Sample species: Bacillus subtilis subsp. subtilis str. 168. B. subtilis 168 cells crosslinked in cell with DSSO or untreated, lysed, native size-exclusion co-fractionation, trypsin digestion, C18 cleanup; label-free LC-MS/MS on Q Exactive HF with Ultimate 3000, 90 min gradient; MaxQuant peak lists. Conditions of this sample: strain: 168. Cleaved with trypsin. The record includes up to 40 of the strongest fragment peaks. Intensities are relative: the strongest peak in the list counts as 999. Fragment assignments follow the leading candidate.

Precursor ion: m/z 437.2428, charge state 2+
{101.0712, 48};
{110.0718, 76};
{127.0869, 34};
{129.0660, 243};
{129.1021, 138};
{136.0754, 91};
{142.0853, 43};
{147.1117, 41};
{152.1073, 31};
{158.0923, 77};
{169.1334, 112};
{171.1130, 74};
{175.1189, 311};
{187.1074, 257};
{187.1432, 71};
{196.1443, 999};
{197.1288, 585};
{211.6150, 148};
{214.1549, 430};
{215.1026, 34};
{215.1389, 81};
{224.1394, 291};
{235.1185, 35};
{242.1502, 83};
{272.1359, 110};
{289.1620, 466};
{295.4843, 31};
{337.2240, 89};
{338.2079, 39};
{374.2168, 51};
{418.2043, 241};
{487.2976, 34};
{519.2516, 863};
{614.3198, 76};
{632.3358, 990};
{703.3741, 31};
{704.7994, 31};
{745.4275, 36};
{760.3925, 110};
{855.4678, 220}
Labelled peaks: 101.0712 = a1, 158.0923 = y1-NH3, 175.1189 = y1, 187.1432 = int. LT-CO, 197.1288 = int. LT-H2O, 214.1549 = a2, 215.1389 = int. LT, 224.1394 = b2-H2O, 242.1502 = b2, 272.1359 = y2-NH3, 289.1620 = y2, 337.2240 = b3-H2O, 338.2079 = b3-NH3, 418.2043 = y3, 519.2516 = y4, 614.3198 = y5-H2O, 632.3358 = y5, 745.4275 = y6
Suggested sequence: QILTENR
Estimated confidence: very high
Formula: C36H64N12O13; Theoretical neutral mass: 872.4716 Da; Mass error: -0.6 ppm; Intensity explained: 63%; Backbone bonds with an ion: 6 of 6; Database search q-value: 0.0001; Organism: Bacillus subtilis; Observed mass: 872.471 Da